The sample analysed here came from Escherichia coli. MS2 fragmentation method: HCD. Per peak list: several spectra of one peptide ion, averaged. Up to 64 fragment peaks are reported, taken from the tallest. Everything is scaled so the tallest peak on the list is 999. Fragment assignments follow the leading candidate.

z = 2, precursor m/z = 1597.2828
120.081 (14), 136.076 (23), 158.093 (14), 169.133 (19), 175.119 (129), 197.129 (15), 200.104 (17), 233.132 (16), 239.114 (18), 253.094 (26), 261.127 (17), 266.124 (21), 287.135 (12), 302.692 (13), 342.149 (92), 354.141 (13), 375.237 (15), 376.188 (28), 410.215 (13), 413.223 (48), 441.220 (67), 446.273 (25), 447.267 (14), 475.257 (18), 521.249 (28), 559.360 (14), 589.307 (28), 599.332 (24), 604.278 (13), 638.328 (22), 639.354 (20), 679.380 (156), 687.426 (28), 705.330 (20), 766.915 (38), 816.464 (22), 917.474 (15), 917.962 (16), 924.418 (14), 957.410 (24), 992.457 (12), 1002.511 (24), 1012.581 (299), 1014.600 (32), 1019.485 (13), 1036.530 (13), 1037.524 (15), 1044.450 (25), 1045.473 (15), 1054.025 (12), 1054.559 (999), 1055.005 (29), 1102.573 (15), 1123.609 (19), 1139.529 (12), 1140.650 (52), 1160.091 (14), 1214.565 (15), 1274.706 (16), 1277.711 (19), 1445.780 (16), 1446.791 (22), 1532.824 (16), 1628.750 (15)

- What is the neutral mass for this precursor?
  First m/z − 1.00728, then × 2: 3192.551 Da.

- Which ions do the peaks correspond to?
  136.076 is Y immonium, 158.093 is y(1)-NH3, 175.119 is y(1), 342.149 is b(3)-NH3, 375.237 is y(3), 441.220 is b(4)-NH3, 446.273 is y(4), 559.360 is y(5), 604.278 is b(5)-NH3, 687.426 is y(6), 705.330 is b(6)-NH3, 766.915 is y(14)++, 816.464 is y(7), 917.474 is y(17)++, 917.962 is y(17)++ isotope, 1002.511 is y(19)++, 1012.581 is y(9), 1102.573 is y(21)++, 1123.609 is y(10)-NH3, 1140.650 is y(10), 1160.091 is y(22)++, 1277.711 is y(11), 1532.824 is y(14)

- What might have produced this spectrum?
  QVMVYTH[Oxidation]DSIGLGEDGPTHQPVEQIASLR
Reliability: 0.95

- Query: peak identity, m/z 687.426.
  You are looking at y(6) at m/z 687.426, which corresponds to the last 6 residues (QIASLR), charge 1+.